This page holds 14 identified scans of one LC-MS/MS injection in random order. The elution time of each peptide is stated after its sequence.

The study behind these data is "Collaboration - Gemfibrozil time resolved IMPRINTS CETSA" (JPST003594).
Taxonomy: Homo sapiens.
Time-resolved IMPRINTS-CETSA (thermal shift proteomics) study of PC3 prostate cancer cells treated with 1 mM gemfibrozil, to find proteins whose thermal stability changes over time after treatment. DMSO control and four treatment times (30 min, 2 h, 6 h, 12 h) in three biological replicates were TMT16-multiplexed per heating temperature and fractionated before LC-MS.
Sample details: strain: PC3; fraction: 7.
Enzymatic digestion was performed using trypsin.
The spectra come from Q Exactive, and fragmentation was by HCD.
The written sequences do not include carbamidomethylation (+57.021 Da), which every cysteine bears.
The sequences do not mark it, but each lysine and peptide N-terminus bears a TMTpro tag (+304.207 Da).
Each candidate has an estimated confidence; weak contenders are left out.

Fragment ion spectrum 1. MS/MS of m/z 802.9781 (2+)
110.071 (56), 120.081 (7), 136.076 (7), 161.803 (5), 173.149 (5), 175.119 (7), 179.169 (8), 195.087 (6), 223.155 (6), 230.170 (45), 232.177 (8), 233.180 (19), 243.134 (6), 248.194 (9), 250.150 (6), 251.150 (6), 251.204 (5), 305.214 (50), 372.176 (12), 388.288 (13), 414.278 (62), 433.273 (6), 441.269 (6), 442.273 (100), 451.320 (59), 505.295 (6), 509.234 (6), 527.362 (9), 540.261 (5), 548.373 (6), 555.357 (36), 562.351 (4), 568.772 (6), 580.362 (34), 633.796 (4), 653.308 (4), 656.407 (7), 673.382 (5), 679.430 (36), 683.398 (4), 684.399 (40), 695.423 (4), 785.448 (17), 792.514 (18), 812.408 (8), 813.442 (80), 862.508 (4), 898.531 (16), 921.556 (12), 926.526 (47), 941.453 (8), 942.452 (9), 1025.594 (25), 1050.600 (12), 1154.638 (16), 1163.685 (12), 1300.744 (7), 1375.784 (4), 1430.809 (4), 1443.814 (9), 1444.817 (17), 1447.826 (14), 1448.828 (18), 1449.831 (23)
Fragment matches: 442.27 -> b(1)+; 813.44 -> b(4)+; 414.28 -> a(1)+; 451.32 -> y(1)+; 110.07 -> imm(H); 305.21 -> whole tag; 926.53 -> b(5)+; 684.40 -> b(3)+; 555.36 -> b(2)+; 679.43 -> y(3)+; 580.36 -> y(2)+; 1025.59 -> b(6)+; 792.51 -> y(4)+; 785.45 -> a(4)+; 1154.64 -> b(7)+; 898.53 -> a(5)+; 1163.69 -> y(7)+; 921.56 -> y(5)+; 372.18 -> internal LEE; 1050.60 -> y(6)+; 527.36 -> a(2)+; 656.41 -> a(3)+; 243.13 -> internal LE; 562.35 -> y(2)-H2O+
Peptide: HLEEIVEK
How sure: high
Lower-ranked matches: none found
RT (min): 42.3

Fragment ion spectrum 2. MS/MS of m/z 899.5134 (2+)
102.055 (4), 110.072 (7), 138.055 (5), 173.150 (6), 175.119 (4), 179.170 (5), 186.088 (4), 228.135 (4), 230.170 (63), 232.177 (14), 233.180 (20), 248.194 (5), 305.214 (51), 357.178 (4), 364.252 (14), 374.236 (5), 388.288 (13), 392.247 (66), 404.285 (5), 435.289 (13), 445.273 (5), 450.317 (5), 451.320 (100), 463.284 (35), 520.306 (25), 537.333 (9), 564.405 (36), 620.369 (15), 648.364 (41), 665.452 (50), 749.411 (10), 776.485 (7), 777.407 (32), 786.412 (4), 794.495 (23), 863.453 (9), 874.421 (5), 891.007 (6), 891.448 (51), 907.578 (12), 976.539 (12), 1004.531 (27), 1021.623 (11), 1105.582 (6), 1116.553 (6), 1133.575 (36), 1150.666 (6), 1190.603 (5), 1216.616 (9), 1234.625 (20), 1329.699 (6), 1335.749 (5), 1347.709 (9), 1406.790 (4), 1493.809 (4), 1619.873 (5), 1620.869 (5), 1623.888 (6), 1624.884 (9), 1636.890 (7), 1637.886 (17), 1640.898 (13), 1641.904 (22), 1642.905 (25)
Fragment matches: 451.32 -> y(1)+; 392.25 -> b(1)+; 305.21 -> whole tag; 891.45 -> b(6)+; 665.45 -> y(3)+; 648.36 -> b(4)+; 564.41 -> y(2)+; 1133.58 -> b(8)+; 463.28 -> b(2)+; 777.41 -> b(5)+; 1004.53 -> b(7)+; 520.31 -> b(3)+; 794.50 -> y(4)+; 1234.63 -> b(9)+; 620.37 -> a(4)+; 364.25 -> a(1)+; 435.29 -> a(2)+; 907.58 -> y(5)+; 976.54 -> a(7)+; 1021.62 -> y(6)+; 749.41 -> a(5)+; 1216.62 -> b(9)-H2O+; 1347.71 -> b(10)+; 863.45 -> a(6)+; 776.49 -> y(4)-H2O+; 1150.67 -> y(7)+; 1105.58 -> a(8)+; 1329.70 -> b(10)-H2O+; 1116.55 -> b(8)-NH3+; 891.01 -> prec-NH3++; 445.27 -> b(2)-H2O+; 1335.75 -> y(9)+; 874.42 -> b(6)-NH3+; 186.09 -> internal GQ; 1406.79 -> y(10)+; 228.14 -> internal NL; 102.06 -> imm(E); 357.18 -> internal ENL
Peptide: SAGQENLETLK
How sure: high
Lower-ranked matches: none found
RT (min): 44.3

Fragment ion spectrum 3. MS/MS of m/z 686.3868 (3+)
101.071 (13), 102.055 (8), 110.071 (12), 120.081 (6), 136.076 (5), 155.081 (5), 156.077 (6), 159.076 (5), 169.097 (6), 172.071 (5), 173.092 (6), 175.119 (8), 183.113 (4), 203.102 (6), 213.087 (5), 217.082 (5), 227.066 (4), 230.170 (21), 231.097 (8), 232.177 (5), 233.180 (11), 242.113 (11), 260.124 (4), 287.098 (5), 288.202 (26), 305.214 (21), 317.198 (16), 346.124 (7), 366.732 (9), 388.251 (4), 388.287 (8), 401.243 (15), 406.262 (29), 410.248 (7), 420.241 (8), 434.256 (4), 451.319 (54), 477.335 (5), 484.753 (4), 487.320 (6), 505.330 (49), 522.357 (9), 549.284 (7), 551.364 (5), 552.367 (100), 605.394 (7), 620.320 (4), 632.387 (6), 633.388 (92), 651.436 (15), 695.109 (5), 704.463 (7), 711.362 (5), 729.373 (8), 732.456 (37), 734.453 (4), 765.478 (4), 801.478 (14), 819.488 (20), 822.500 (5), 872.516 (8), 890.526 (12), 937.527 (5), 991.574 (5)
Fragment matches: 552.37 -> y(2)+; 633.39 -> b(3)+; 451.32 -> y(1)+; 505.33 -> b(2)+; 732.46 -> b(4)+; 406.26 -> b(1)+; 305.21 -> whole tag; 819.49 -> b(5)+; 651.44 -> y(3)+; 801.48 -> b(5)-H2O+; 101.07 -> imm(Q); 890.53 -> b(6)+; 242.11 -> internal SAT-H2O; 231.10 -> internal TE; 872.52 -> b(6)-H2O+; 102.06 -> imm(E); 605.39 -> a(3)+; 346.12 -> internal TED; 704.46 -> a(4)+; 203.10 -> internal TE-CO; 487.32 -> b(2)-H2O+; 173.09 -> internal AT; 172.07 -> internal GN; 822.50 -> y(5)+; 213.09 -> internal TE-H2O; 159.08 -> internal SA; 287.10 -> internal DGN; 155.08 -> internal AT-H2O; 477.34 -> a(2)+; 991.57 -> b(7)+; 937.53 -> y(6)+; 260.12 -> internal SAT; 765.48 -> y(4)+
Peptide: TVQVSATEDGNVTK
How sure: high
Lower-ranked matches: none found
RT (min): 41.9

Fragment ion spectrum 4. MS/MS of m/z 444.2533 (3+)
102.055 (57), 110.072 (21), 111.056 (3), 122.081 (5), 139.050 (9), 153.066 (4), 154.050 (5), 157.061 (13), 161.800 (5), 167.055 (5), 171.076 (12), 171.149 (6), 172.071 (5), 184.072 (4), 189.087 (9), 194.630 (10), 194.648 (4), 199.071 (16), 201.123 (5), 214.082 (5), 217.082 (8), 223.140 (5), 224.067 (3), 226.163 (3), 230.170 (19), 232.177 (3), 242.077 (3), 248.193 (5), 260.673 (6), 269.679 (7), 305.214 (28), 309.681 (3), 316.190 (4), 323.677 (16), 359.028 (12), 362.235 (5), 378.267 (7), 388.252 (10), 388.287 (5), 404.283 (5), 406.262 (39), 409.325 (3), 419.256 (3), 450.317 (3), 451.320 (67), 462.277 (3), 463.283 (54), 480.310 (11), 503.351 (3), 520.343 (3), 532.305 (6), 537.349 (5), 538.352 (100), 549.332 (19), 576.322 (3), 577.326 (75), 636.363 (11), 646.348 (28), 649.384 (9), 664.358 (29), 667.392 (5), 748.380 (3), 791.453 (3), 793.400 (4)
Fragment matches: 538.35 -> y(2)+; 577.33 -> b(3)+; 451.32 -> y(1)+; 102.06 -> imm(E); 463.28 -> b(2)+; 406.26 -> b(1)+; 664.36 -> b(4)+; 305.21 -> whole tag; 646.35 -> b(4)-H2O+; 549.33 -> a(3)+; 199.07 -> internal SE-H2O; 636.36 -> a(4)+; 649.38 -> y(3)-H2O+; 189.09 -> internal SE-CO; 217.08 -> internal SE; 378.27 -> a(1)+; 269.68 -> y(2)++; 260.67 -> y(2)-H2O++; 667.39 -> y(3)+; 172.07 -> internal GN; 793.40 -> b(5)+; 226.16 -> y(1)++; 520.34 -> y(2)-H2O+
Peptide: TGNSESK
How sure: high
Lower-ranked matches: none found
RT (min): 24.1

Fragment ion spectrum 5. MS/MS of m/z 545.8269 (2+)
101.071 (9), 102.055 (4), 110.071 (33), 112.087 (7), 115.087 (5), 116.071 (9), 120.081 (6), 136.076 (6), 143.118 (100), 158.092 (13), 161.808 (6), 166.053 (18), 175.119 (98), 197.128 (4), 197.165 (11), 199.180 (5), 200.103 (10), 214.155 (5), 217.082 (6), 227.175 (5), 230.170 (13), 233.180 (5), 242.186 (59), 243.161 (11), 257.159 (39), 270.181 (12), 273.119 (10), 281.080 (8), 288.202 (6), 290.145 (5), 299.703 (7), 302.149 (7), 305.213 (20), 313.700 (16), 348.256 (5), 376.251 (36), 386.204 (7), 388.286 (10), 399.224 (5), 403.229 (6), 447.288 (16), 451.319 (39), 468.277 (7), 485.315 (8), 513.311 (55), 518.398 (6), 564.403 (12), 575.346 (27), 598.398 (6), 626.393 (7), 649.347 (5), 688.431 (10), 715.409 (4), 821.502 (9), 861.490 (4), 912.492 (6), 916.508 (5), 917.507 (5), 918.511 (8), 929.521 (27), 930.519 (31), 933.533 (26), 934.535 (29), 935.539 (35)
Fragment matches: 175.12 -> y(1)+; 376.25 -> b(1)+; 575.35 -> b(3)+; 305.21 -> whole tag; 447.29 -> b(2)+; 158.09 -> y(1)-NH3+; 688.43 -> b(4)+; 273.12 -> y(2)-NH3+; 101.07 -> imm(Q); 112.09 -> imm(R-NH3); 386.20 -> y(3)-NH3+; 403.23 -> y(3)+; 348.26 -> a(1)+; 290.15 -> y(2)+; 715.41 -> y(6)+
Peptide: AAQILDR
How sure: fairly high
Lower-ranked matches: none found
RT (min): 38.7

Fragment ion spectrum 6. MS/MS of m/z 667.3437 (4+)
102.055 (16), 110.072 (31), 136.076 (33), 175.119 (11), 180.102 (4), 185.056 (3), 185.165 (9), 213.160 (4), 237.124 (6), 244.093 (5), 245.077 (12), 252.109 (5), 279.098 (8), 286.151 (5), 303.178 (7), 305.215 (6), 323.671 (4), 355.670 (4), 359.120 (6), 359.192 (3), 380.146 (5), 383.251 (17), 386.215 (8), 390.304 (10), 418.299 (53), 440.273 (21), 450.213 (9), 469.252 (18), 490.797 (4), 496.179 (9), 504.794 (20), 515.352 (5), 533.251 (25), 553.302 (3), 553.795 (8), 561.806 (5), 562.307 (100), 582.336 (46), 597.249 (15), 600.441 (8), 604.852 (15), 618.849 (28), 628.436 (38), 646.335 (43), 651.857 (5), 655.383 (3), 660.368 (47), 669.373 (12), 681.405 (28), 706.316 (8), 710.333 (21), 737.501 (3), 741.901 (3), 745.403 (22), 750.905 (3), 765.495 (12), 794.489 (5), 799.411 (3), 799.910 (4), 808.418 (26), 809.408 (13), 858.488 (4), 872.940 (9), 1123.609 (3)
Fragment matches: 562.31 -> b(7)++; 418.30 -> b(1)+; 660.37 -> b(9)-H2O++; 646.34 -> y(5)-CH4SO+; 628.44 -> b(3)+; 136.08 -> imm(Y); 110.07 -> imm(H); 618.85 -> b(8)++; 808.42 -> b(11)++; 533.25 -> y(4)-CH4SO+; 745.40 -> y(6)-CH4SO+; 440.27 -> b(5)++; 710.33 -> y(5)+; 504.79 -> b(6)++; 383.25 -> b(4)++; 102.06 -> imm(E); 597.25 -> y(4)+; 809.41 -> y(6)+; 669.37 -> b(9)++; 765.50 -> b(4)+; 245.08 -> internal ED; 175.12 -> y(1)+; 390.30 -> a(1)+; 872.94 -> b(12)++; 450.21 -> y(3)+; 496.18 -> internal HNED; 185.17 -> internal LV-CO; 386.22 -> y(3)-CH4SO+; 279.10 -> internal YD; 600.44 -> a(3)+; 553.80 -> b(7)-NH3++; 706.32 -> internal PIHNED; 303.18 -> y(2)+; 305.22 -> whole tag; 359.12 -> internal NED; 515.35 -> b(2)+; 252.11 -> internal HN; 286.15 -> y(2)-NH3+; 244.09 -> internal NE; 380.15 -> internal TYD; 355.67 -> y(5)++; 323.67 -> y(5)-CH4SO++; 858.49 -> y(7)-CH4SO+; 213.16 -> internal LV; 799.91 -> b(11)-NH3++; 553.30 -> b(7)-H2O++; 1123.61 -> b(7)+; 750.91 -> b(10)++; 799.41 -> b(11)-H2O++; 741.90 -> b(10)-H2O++; 737.50 -> a(4)+
Peptide: IPIHNEDITYDELVLM[Oxidation]M[Oxidation]QR
How sure: high
Lower-ranked matches: none found
RT (min): 57.8

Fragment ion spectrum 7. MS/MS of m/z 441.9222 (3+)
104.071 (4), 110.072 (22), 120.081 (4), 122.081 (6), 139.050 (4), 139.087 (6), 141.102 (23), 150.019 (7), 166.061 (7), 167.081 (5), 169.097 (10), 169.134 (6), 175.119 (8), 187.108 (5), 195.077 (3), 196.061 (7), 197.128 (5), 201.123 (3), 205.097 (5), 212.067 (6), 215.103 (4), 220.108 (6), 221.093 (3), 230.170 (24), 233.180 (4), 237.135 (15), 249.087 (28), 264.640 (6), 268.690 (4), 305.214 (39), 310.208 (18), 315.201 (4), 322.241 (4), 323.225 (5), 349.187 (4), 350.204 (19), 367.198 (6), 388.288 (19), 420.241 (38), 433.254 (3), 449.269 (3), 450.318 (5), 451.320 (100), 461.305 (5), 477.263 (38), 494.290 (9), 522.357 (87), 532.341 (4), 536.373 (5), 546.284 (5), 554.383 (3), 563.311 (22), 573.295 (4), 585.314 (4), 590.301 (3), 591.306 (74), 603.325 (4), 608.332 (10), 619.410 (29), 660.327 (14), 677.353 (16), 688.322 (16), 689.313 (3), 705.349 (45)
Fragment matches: 451.32 -> y(1)+; 522.36 -> y(2)+; 591.31 -> b(3)+; 705.35 -> b(4)+; 305.21 -> whole tag; 420.24 -> b(1)+; 477.26 -> b(2)+; 619.41 -> y(3)+; 141.10 -> internal PA-CO; 563.31 -> a(3)+; 310.21 -> y(3)++; 688.32 -> b(4)-NH3+; 677.35 -> a(4)+; 169.10 -> internal PA; 573.30 -> b(3)-H2O+; 449.27 -> a(2)+
Peptide: DGNNPAK
How sure: high
Lower-ranked matches: none found
RT (min): 27.2

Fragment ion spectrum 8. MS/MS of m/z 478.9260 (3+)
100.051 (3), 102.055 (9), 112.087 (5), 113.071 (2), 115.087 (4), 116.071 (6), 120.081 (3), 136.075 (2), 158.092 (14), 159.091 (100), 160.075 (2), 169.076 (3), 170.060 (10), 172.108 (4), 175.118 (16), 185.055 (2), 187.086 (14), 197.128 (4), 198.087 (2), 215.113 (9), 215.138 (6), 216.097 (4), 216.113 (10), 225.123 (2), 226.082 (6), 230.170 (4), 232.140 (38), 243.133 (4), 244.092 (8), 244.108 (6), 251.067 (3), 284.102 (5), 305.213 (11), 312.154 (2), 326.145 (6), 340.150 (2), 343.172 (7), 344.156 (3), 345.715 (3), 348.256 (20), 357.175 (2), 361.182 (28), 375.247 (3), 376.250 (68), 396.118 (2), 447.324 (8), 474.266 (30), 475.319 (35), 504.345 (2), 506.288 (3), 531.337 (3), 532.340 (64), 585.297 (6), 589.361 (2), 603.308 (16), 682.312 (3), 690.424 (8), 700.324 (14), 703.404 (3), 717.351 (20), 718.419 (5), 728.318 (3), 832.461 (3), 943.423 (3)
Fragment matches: 159.09 -> imm(W); 376.25 -> b(1)+; 532.34 -> b(3)+; 232.14 -> y(2)+; 475.32 -> b(2)+; 474.27 -> y(4)+; 361.18 -> y(3)+; 717.35 -> y(6)+; 348.26 -> a(1)+; 175.12 -> y(1)+; 603.31 -> y(5)+; 158.09 -> y(1)-NH3+; 700.32 -> y(6)-NH3+; 305.21 -> whole tag; 216.11 -> internal GW-CO; 102.06 -> imm(E); 215.11 -> y(2)-NH3+; 244.09 -> internal NE; 690.42 -> a(4)+; 447.32 -> a(2)+; 343.17 -> y(3)-H2O+; 244.11 -> internal GW; 585.30 -> y(5)-H2O+; 226.08 -> internal NE-H2O; 215.14 -> internal EL-CO; 112.09 -> imm(R-NH3); 718.42 -> b(4)+; 216.10 -> internal NE-CO; 243.13 -> internal EL; 344.16 -> y(3)-NH3+; 832.46 -> b(5)+; 943.42 -> y(8)-NH3+; 357.18 -> internal NEL; 504.35 -> a(3)+; 225.12 -> internal EL-H2O
Peptide: AVGWNELEGR
How sure: high
Lower-ranked matches: none found
RT (min): 48.7

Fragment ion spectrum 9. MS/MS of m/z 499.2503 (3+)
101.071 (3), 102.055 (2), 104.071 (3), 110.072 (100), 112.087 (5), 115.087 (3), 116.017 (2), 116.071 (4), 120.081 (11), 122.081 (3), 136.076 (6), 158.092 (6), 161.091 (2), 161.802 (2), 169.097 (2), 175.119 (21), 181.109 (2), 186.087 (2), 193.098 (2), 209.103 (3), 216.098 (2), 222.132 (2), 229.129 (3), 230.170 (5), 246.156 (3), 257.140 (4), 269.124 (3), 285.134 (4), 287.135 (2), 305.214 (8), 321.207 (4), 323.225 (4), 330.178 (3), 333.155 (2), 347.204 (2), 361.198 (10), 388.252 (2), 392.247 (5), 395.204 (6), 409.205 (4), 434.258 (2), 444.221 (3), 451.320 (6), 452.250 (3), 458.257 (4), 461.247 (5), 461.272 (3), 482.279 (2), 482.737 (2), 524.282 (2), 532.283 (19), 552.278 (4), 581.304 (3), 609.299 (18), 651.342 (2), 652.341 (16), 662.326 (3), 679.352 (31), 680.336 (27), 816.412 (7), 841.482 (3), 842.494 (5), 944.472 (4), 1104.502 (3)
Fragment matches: 110.07 -> imm(H); 679.35 -> y(6)+; 680.34 -> b(4)+; 175.12 -> y(1)+; 532.28 -> y(5)+; 609.30 -> b(3)+; 652.34 -> a(4)+; 120.08 -> imm(F); 305.21 -> whole tag; 816.41 -> y(7)+; 158.09 -> y(1)-NH3+; 461.25 -> y(4)+; 112.09 -> imm(R-NH3); 392.25 -> b(1)+; 944.47 -> y(9)+; 257.14 -> internal HF-CO; 285.13 -> internal HF; 552.28 -> b(2)+; 409.21 -> b(5)++; 269.12 -> internal ANT-H2O; 662.33 -> b(4)-H2O+; 330.18 -> y(3)-NH3+; 209.10 -> internal AH; 246.16 -> y(2)+; 229.13 -> y(2)-NH3+; 581.30 -> a(3)+; 1104.50 -> y(10)+; 347.20 -> y(3)+; 181.11 -> internal AH-CO; 216.10 -> internal NT; 287.14 -> internal ANT; 186.09 -> internal AN; 524.28 -> a(2)+; 482.74 -> b(6)++; 333.16 -> internal FAN
Peptide: SCGAHFANTAR
How sure: high
Lower-ranked matches: none found
RT (min): 22.8

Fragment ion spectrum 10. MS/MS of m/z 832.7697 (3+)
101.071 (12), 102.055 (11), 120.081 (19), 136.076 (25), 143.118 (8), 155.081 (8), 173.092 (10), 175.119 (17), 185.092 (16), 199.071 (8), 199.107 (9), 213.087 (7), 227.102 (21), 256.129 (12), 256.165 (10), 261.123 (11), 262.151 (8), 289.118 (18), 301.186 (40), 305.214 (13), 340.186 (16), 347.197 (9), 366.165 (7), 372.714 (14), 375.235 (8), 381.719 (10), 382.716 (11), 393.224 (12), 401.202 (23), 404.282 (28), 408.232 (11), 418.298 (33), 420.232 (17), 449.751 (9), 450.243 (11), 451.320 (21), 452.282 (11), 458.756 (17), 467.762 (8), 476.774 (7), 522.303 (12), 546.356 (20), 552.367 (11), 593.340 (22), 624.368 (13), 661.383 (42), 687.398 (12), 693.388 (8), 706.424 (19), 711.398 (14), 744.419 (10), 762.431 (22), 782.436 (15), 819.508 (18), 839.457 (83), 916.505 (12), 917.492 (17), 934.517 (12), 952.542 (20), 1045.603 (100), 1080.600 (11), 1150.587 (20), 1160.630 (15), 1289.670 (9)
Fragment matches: 1045.60 -> y(9)+; 661.38 -> b(3)+; 418.30 -> b(1)+; 762.43 -> b(4)+; 593.34 -> y(5)+; 546.36 -> b(2)+; 120.08 -> imm(F); 706.42 -> y(6)+; 819.51 -> y(7)+; 917.49 -> b(6)-NH3+; 175.12 -> y(1)+; 340.19 -> internal PEL; 1160.63 -> y(10)+; 305.21 -> whole tag; 916.51 -> b(6)-H2O+; 101.07 -> imm(Q); 522.30 -> y(4)+; 934.52 -> b(6)+; 102.06 -> imm(E); 744.42 -> b(4)-H2O+; 1289.67 -> y(11)+; 262.15 -> y(2)+; 375.24 -> y(3)+
Peptide: LQDTATATTEDPELLAFLSR
How sure: fairly high
Lower-ranked matches: none found
RT (min): 71.8

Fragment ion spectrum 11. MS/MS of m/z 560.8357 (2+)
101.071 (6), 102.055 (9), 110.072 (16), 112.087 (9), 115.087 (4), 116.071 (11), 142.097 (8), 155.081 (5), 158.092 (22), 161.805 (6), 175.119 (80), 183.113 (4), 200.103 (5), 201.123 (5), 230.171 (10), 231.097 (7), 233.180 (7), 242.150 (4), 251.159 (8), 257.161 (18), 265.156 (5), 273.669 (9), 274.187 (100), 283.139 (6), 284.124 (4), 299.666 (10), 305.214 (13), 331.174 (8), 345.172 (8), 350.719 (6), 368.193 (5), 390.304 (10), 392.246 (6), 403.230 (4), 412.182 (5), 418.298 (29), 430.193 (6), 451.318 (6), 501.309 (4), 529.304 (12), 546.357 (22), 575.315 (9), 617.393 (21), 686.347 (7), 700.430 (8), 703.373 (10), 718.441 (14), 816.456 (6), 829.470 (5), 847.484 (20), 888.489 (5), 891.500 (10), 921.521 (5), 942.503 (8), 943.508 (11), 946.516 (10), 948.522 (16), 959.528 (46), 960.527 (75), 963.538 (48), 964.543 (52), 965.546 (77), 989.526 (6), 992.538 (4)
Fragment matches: 274.19 -> y(2)+; 175.12 -> y(1)+; 418.30 -> b(1)+; 158.09 -> y(1)-NH3+; 546.36 -> b(2)+; 617.39 -> b(3)+; 847.48 -> b(5)+; 257.16 -> y(2)-NH3+; 718.44 -> b(4)+; 305.21 -> whole tag; 390.30 -> a(1)+; 703.37 -> y(6)+; 112.09 -> imm(R-NH3); 102.06 -> imm(E); 575.32 -> y(5)+; 700.43 -> b(4)-H2O+; 686.35 -> y(6)-NH3+; 101.07 -> imm(Q); 430.19 -> internal QATE; 829.47 -> b(5)-H2O+; 403.23 -> y(3)+
Peptide: LQATEVR
How sure: high
Lower-ranked matches: none found
RT (min): 33.8

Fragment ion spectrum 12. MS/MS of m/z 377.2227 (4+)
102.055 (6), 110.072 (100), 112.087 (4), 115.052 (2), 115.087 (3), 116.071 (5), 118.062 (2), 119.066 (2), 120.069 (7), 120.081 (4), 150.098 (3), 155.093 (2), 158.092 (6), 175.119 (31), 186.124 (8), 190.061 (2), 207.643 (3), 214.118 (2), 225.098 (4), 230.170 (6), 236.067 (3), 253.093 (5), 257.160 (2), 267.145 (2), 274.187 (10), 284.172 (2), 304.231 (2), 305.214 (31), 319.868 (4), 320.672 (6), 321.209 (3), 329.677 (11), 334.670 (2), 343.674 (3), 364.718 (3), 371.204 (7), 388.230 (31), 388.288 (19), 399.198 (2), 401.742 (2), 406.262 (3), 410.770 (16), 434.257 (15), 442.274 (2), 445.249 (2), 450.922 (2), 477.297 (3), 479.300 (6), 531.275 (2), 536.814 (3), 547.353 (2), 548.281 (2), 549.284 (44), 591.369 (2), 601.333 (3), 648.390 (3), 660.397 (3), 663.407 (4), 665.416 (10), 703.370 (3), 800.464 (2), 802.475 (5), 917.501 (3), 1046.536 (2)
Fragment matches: 110.07 -> imm(H); 549.28 -> b(2)+; 175.12 -> y(1)+; 305.21 -> whole tag; 388.23 -> y(3)+; 410.77 -> y(4)++; 434.26 -> b(1)+; 274.19 -> y(2)+; 186.12 -> internal NV-CO; 371.20 -> y(3)-NH3+; 158.09 -> y(1)-NH3+; 479.30 -> y(5)++; 102.06 -> imm(E); 253.09 -> internal DH; 319.87 -> y(5)+++; 112.09 -> imm(R-NH3); 225.10 -> internal DH-CO; 536.81 -> y(6)++; 406.26 -> a(1)+; 343.67 -> b(3)++; 257.16 -> y(2)-NH3+; 214.12 -> internal NV; 531.28 -> b(2)-H2O+; 334.67 -> b(3)-H2O++; 547.35 -> internal KN
Peptide: EDHKNVR
How sure: high
Lower-ranked matches: none found
RT (min): 18.9

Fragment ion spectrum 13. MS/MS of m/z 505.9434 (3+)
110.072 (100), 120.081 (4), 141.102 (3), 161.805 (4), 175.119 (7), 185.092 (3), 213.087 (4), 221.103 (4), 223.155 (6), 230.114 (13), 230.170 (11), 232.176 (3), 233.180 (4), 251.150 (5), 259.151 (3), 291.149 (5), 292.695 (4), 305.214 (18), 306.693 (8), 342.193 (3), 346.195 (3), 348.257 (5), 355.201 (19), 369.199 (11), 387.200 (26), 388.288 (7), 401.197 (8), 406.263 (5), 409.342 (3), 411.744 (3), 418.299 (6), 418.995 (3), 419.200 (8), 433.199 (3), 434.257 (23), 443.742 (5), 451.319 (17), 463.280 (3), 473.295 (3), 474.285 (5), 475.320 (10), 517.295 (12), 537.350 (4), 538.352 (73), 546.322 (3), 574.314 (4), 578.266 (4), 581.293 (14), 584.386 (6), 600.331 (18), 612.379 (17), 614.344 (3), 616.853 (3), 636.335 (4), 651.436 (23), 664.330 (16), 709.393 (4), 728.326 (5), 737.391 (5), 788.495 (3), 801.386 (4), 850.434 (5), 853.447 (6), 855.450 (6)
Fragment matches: 110.07 -> imm(H); 538.35 -> y(2)+; 434.26 -> b(1)+; 651.44 -> y(3)+; 305.21 -> whole tag; 451.32 -> y(1)+; 664.33 -> b(3)-CH4SO+; 581.29 -> b(2)+; 517.30 -> b(2)-CH4SO+; 223.16 -> internal HI-CO; 251.15 -> internal HI; 728.33 -> b(3)+; 406.26 -> a(1)+; 801.39 -> b(4)-CH4SO+; 788.50 -> y(4)+; 433.20 -> b(4)++
Peptide: EM[Oxidation]M[Oxidation]HISK
How sure: high
Lower-ranked matches: none found
RT (min): 26.7

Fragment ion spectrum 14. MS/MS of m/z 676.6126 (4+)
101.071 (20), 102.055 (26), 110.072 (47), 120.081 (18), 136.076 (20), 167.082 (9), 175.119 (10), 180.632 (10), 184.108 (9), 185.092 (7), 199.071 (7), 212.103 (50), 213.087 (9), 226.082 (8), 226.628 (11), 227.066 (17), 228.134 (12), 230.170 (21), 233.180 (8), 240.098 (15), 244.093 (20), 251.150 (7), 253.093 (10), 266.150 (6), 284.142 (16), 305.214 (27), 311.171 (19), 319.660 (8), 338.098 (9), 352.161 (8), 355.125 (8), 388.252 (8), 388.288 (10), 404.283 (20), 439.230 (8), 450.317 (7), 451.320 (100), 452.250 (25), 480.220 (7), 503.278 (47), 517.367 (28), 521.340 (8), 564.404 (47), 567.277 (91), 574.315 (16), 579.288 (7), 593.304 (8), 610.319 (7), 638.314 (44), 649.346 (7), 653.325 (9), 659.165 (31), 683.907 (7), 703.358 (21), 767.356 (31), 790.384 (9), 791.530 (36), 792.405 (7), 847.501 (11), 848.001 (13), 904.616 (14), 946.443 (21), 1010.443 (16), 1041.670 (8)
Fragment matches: 451.32 -> y(1)+; 567.28 -> b(2)+; 212.10 -> internal PN; 564.40 -> y(2)+; 110.07 -> imm(H); 503.28 -> b(2)-CH4SO+; 638.31 -> b(3)+; 791.53 -> y(4)+; 767.36 -> b(4)+; 305.21 -> whole tag; 102.06 -> imm(E); 452.25 -> b(1)+; 703.36 -> b(4)-CH4SO+; 946.44 -> b(6)-CH4SO+; 101.07 -> imm(Q); 244.09 -> internal QD; 311.17 -> internal PNV; 574.32 -> b(3)-CH4SO+; 1010.44 -> b(6)+; 904.62 -> y(5)+; 848.00 -> y(12)++ isotope; 228.13 -> internal VQ; 847.50 -> y(12)++; 253.09 -> internal DH; 653.33 -> internal PNVQVD; 213.09 -> internal DP; 184.11 -> internal PN-CO; 1041.67 -> y(6)+; 439.23 -> internal PNVQ; 352.16 -> internal VDH; 521.34 -> y(6)++; 251.15 -> internal HL; 480.22 -> internal QVDH; 683.91 -> y(9)-NH3++; 610.32 -> a(3)+; 185.09 -> internal DP-CO
Peptide: M[Oxidation]DAEQDPNVQVDHLNLLK
How sure: high
Lower-ranked matches: none found
RT (min): 53.1